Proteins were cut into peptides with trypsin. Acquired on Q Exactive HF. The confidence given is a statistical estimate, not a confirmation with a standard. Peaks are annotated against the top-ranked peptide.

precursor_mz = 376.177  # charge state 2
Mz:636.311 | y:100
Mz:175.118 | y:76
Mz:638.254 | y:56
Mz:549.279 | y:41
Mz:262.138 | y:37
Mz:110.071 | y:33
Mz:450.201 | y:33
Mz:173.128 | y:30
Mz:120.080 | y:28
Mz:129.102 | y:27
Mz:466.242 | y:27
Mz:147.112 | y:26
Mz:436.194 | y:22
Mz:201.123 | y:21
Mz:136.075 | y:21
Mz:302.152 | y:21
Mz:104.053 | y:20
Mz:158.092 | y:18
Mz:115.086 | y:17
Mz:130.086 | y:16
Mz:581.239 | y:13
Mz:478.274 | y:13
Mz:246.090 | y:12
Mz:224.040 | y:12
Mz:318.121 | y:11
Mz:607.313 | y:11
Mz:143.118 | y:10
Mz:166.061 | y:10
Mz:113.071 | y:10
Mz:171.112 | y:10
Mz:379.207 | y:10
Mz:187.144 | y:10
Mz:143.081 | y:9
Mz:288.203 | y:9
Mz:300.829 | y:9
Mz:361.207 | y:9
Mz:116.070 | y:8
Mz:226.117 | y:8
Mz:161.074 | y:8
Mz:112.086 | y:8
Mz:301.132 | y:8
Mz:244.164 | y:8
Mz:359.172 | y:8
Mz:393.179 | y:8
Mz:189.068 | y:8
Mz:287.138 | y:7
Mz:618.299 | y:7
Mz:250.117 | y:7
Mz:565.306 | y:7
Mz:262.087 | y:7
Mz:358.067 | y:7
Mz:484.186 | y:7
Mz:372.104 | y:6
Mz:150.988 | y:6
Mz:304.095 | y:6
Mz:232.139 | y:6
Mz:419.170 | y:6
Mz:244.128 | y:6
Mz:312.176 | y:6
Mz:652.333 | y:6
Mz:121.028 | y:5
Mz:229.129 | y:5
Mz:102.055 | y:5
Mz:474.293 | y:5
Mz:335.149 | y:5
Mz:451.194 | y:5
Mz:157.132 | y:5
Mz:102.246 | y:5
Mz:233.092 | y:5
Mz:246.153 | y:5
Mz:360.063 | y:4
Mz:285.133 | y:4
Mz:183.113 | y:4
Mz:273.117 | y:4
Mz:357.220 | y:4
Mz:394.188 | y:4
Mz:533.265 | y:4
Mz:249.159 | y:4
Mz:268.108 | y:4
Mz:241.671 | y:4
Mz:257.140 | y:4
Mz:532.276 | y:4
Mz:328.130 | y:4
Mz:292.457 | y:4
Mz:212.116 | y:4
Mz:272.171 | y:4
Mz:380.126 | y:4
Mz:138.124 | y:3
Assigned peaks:
immonium M 104.053
y1-H2O 129.102
y1-NH3 130.086
a2 143.118
y1 147.112
b2 171.112
y2-H2O 244.128
int. GMG 246.090
y2 262.138
b3 302.152
int. GMD 304.095
b4 359.172
y3 393.179
y4 450.201
y5 581.239
y6 638.254
Matches:
  LGMGMDK: confident, 99%
Calculated mass: 750.3404 Da
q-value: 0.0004
Neutral mass: 750.339 Da
Residues whose order the peaks leave open: none